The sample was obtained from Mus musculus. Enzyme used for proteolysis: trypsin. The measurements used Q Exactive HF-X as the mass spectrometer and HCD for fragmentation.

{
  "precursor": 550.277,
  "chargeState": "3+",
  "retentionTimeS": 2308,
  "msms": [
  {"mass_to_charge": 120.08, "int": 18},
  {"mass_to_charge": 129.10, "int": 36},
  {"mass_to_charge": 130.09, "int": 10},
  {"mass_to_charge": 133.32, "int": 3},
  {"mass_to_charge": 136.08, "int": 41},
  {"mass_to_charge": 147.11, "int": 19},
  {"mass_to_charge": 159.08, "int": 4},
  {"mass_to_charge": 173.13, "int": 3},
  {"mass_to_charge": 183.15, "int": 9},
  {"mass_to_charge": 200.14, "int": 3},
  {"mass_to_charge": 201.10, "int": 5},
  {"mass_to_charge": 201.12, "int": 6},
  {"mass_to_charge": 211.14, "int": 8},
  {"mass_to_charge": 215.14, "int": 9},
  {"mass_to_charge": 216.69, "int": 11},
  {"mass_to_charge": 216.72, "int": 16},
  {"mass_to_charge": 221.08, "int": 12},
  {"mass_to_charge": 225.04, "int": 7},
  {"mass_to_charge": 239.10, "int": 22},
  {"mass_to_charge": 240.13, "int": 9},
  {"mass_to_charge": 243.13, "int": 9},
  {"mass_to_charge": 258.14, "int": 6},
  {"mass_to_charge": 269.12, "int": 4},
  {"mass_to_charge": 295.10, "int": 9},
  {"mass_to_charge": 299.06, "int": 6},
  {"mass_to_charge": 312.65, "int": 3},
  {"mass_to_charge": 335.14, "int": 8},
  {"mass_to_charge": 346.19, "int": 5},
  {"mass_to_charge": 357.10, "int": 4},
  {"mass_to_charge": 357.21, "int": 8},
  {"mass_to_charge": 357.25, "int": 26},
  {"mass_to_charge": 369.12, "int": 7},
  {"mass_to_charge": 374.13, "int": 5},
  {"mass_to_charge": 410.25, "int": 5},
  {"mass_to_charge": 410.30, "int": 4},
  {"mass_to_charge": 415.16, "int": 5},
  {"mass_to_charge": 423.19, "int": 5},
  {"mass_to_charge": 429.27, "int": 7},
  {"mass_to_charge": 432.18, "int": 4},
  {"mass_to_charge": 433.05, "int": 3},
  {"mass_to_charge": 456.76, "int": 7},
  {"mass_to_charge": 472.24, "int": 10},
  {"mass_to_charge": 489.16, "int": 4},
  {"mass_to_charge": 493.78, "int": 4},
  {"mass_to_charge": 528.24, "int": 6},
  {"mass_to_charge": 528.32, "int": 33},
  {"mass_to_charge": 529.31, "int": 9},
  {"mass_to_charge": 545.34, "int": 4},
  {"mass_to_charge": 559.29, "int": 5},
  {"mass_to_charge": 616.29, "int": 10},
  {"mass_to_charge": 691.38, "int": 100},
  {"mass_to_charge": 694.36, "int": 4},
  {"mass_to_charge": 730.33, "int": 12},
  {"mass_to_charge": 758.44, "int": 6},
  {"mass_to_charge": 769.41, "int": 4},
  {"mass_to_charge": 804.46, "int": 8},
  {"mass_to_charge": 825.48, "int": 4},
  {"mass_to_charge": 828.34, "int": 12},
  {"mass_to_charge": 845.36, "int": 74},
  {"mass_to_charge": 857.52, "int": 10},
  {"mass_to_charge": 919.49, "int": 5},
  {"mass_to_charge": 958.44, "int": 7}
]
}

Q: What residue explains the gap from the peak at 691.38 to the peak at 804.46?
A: That is a gap of 113.08, so it matches leucine or isoleucine (L/I) (residue mass 113.08).

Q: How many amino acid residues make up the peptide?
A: It contains 15 residues.

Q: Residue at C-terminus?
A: Lysine, symbol K.

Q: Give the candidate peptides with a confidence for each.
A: KEVDSGNDIYGNPIK (confidence 99%)

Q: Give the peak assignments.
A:
691.38: y6
845.36: b8
136.08: Imm-Y
129.10: y1-H2O
528.32: y5
357.25: y3
147.11: y1
730.33: b7
828.34: b8-NH3
472.24: b4
130.09: y1-NH3
616.29: b6
183.15: internal-PI-CO
240.13: b2-H2O
804.46: y7
211.14: internal-PI
357.21: b3
335.14: internal-YGN
958.44: b9
258.14: b2
346.19: y6++
919.49: y8
374.13: internal-DSGN
423.19: b8++
269.12: internal-GNP
432.18: internal-YGNP

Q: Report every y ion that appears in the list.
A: y1, y3, y5, y6, y7 and y8.

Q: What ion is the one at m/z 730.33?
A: m/z 730.33 represents b7, namely the first 7 residues (KEVDSGN), charge 1+.